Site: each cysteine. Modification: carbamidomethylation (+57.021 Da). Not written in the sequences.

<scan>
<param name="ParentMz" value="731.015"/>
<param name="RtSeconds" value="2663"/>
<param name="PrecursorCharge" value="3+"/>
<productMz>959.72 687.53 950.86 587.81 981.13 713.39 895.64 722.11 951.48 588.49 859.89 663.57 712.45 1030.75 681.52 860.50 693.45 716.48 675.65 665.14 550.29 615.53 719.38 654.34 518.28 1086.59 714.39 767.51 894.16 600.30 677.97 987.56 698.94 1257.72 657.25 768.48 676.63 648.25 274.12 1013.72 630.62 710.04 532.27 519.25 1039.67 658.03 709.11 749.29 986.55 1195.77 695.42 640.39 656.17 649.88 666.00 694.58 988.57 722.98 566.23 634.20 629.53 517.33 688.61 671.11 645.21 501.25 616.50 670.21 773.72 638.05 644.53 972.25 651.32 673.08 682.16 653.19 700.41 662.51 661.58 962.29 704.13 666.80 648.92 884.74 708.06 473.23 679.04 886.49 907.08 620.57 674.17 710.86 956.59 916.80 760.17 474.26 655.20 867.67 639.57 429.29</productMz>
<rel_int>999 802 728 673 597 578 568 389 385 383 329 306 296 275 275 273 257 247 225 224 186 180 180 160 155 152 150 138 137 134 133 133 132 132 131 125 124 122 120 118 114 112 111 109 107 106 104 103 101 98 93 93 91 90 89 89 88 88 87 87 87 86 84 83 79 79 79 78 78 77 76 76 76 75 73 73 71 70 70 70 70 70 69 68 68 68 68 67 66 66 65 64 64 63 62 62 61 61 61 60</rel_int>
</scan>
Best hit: LCQAGDDSN(+0.98)SNKKNADLQVL
Conf.: moderate
Also possible: LCQAGDDSNSN(+0.98)KKNADLQVL, very low; LCQAGDDSNSNKKN(+0.98)ADLQVL, very low
Too few site-determining ions to place the modification firmly.
Identified fragments for the first candidate:
  274.12 b2
  473.23 b4
  615.53 y11^2
  640.39 y6-18 or y18^3
  645.21 b6
  673.08 y12^2
  687.53 b19^3
  716.48 y13^2
  760.17 b7
  767.51 b14^2
  859.89 y16^2
  895.64 y17^2
  959.72 y18^2
  962.29 b9
  981.13 b18^2
  1030.75 b19^2 or y19-18^2
  1039.67 y19^2

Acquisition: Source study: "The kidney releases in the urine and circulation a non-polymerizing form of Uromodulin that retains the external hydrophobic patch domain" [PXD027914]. Species sampled: Homo sapiens. Recorded for this sample: method: Orbitrap Fusion Lumos, chymotrypsin digest, CID. Digestion protease: chymotrypsin. The fragmentation method was CID. Fragment tolerance: 0.5 m/z.